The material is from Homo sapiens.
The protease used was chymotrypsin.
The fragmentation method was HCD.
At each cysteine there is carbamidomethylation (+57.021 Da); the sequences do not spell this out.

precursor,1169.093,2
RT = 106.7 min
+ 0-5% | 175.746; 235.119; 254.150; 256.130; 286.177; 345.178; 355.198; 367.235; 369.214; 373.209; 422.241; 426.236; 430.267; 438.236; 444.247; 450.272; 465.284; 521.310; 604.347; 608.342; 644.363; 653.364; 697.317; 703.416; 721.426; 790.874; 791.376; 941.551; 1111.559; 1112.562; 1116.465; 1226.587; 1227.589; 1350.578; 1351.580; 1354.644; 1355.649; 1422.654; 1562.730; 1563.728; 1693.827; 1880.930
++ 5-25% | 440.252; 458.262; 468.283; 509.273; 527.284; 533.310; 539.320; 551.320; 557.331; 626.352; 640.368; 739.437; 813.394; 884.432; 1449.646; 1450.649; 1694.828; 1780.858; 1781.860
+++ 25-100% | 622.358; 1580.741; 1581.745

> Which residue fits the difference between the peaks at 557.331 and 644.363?
The gap is 87.032, which matches serine (S), residue mass 87.032.

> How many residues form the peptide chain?
Number of residues: 22.

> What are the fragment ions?
465.28 -> y4, 653.36 -> y6, 813.39 -> y7, 884.43 -> y8, 1111.56 -> y10, 1226.59 -> y11, 1354.64 -> y12, 1580.74 -> y14, 790.87 -> y14++, 1693.83 -> y15, 1780.86 -> y16, 286.18 -> b3, 458.26 -> b5, 557.33 -> b6, 644.36 -> b7, 1562.73 -> y14-H2O, 1563.73 -> y14-NH3, 369.21 -> b4-H2O, 440.25 -> b5-H2O, 539.32 -> b6-H2O, 626.35 -> b7-H2O, 739.44 -> b8-H2O, 430.27 -> a5, 373.21 -> int(TTAV), 697.32 -> int(PEQDNI), 791.38 -> y14++ isotope, 1112.56 -> y10 isotope, 1227.59 -> y11 isotope, 1355.65 -> y12 isotope

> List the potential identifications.
* ALTTAVSIPEQDNIACTSPHVL | firm, 99%